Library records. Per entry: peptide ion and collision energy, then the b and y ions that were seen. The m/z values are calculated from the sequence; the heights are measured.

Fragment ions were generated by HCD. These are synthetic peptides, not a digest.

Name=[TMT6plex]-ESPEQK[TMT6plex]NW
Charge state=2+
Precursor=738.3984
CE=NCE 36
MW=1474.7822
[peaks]
- 359.213 = 100 "b1"
- 446.245 = 79 "b2"
- 515.780 = 3 "y6++"
- 579.332 = 31 "b6++"
- 636.353 = 69 "b7++"
- 672.340 = 56 "b4"
- 676.398 = 45 "y3"
- 800.399 = 47 "b5"
- 804.457 = 48 "y4"
- 933.499 = 13 "y5"
- 1030.552 = 100 "y6"
- 1117.584 = 99 "y7"

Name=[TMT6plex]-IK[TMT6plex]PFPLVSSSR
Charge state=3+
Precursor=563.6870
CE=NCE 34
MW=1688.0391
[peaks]
- 175.119 = 25 "y1"
- 262.151 = 3 "y2"
- 343.254 = 24 "b1"
- 349.183 = 3 "y3"
- 350.760 = 98 "b2++"
- 373.214 = 8 "y7++"
- 399.286 = 7 "b3++"
- 436.215 = 12 "y4"
- 472.820 = 100 "b4++"
- 521.347 = 6 "b5++"
- 535.283 = 18 "y5"
- 577.889 = 53 "b6++"
- 627.423 = 27 "b7++"
- 648.367 = 8 "y6"
- 670.939 = 13 "b8++"
- 673.903 = 33 "y10++"
- 700.512 = 5 "b2"
- 714.455 = 3 "b9++"
- 745.420 = 37 "y7"
- 757.971 = 6 "b10++"
- 892.489 = 3 "y8"
- 944.633 = 4 "b4"
- 989.541 = 28 "y9"

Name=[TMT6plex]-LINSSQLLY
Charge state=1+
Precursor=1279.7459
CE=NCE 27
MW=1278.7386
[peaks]
- 343.254 = 8 "b1"
- 456.338 = 15 "b2"
- 570.381 = 13 "b3"
- 657.413 = 13 "b4"
- 744.445 = 15 "b5"
- 872.504 = 44 "b6"
- 937.499 = 1 "y8"
- 985.588 = 83 "b7"
- 1098.672 = 100 "b8"

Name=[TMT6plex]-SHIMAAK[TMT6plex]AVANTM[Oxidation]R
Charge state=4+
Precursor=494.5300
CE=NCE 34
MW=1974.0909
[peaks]
- 175.119 = 4 "y1"
- 227.634 = 14 "b2++"
- 284.176 = 23 "b3++"
- 317.202 = 8 "b1"
- 349.696 = 12 "b4++"
- 385.215 = 10 "b5++"
- 399.911 = 20 "b7+++"
- 420.734 = 3 "b6++"
- 423.590 = 15 "b8+++"
- 454.261 = 100 "b2"
- 456.613 = 1 "b9+++"
- 480.292 = 1 "b10+++"
- 537.245 = 2 "y4"
- 567.345 = 17 "b3"
- 599.363 = 2 "b7++"
- 603.845 = 9 "y9++"
- 608.282 = 7 "y5"
- 634.881 = 2 "b8++"
- 639.364 = 22 "y10++"
- 698.386 = 1 "b4"
- 704.884 = 16 "y11++"
- 707.350 = 2 "y6"
- 778.388 = 2 "y7"

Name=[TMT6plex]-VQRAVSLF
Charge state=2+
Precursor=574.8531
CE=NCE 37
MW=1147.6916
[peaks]
- 166.086 = 47 "y1"
- 279.170 = 22 "y2"
- 329.239 = 31 "b1"
- 342.721 = 19 "b4++"
- 392.256 = 29 "b5++"
- 435.772 = 100 "b6++"
- 457.297 = 25 "b2"
- 492.314 = 51 "b7++"
- 613.398 = 6 "b3"
- 684.435 = 10 "b4"
- 692.409 = 11 "y6"
- 783.504 = 11 "b5"
- 820.468 = 36 "y7"
- 870.536 = 33 "b6"
- 983.620 = 10 "b7"

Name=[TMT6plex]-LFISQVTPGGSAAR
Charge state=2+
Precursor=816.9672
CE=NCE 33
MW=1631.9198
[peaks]
- 175.119 = 38 "y1"
- 246.156 = 4 "y2"
- 317.193 = 4 "y3"
- 343.254 = 100 "b1"
- 404.225 = 3 "y4"
- 461.247 = 3 "y5"
- 490.323 = 93 "b2"
- 518.268 = 4 "y6"
- 603.407 = 56 "b3"
- 615.321 = 51 "y7"
- 690.439 = 24 "b4"
- 716.369 = 31 "y8"
- 815.437 = 29 "y9"
- 818.497 = 34 "b5"
- 917.566 = 28 "b6"
- 943.496 = 14 "y10"
- 1018.613 = 37 "b7"
- 1030.528 = 55 "y11"
- 1143.612 = 26 "y12"
- 1229.709 = 1 "b10"
- 1290.680 = 39 "y13"
- 1316.741 = 1 "b11"
- 1458.815 = 3 "b13"